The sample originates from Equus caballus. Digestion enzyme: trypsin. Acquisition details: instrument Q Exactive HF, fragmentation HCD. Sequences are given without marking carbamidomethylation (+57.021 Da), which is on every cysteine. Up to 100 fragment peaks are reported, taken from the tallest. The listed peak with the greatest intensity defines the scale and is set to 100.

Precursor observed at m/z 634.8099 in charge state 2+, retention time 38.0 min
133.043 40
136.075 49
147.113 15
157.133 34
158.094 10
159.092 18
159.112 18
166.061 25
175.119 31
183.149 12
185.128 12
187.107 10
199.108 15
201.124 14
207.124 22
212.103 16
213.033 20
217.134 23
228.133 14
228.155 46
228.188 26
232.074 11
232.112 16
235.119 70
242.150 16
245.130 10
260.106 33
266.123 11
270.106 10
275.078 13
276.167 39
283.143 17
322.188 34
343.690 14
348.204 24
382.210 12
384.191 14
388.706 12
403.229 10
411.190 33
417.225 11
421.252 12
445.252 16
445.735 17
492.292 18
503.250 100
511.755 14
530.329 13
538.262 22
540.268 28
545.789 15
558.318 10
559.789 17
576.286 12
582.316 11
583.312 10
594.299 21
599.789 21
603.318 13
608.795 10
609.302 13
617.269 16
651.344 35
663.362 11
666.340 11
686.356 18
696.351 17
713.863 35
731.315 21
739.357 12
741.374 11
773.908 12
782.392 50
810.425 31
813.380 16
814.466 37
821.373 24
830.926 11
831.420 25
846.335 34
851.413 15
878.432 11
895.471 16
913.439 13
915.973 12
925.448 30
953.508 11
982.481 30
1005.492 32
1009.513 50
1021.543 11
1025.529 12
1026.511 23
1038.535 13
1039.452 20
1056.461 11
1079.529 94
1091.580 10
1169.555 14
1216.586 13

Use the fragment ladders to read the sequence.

A neutral mass of 1267.605 Da follows from the precursor at m/z 634.8099 with charge 2+.

y series from the C-terminal end, starting value H2O + H+ (19.018):
y1 175.119: +156.101 = R
y2 276.167: +101.048 = T
y4 538.262: +262.095 = a mass that would fit D + F, or M + M
y5 651.344: +113.082 = L/I
y6 782.392: +131.048 = M
y7 895.471: +113.079 = L/I
y8 1009.513: +114.042 = N
y9 1169.555: +160.042 = C(+57.02)
Gap from the last y ion to MH+: 99.06 = V

b ladder as read from the N-terminus, with a proton (1.007) as the base:
b2 260.106: +259.099 = a mass that would fit C(+57.02) + V, or M + Q
b? 878.432: +618.326 = residues not identified by this step
Whole peptide (MH+, less water) minus the last b ion: 372.17 = maybe W + W

Across the two ladders, b 878.432 to the complement of y 538.262: 147.07 = F
Across the two ladders, b 878.432 to the complement of y 276.167: 115.02 = D

Answer: the peptide is VCNLMIFDTR, with calculated mass 1267.605 Da. Telling L from I takes more than these masses.

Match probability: 0.99
Fragment ions:
133.043  imm C(cam)
158.094  y1-NH3
175.119  y1
232.112  a2
260.106  b2
276.167  y2
538.262  y4
651.344  y5
782.392  y6
878.432  b7
895.471  y7
1009.513  y8
1169.555  y9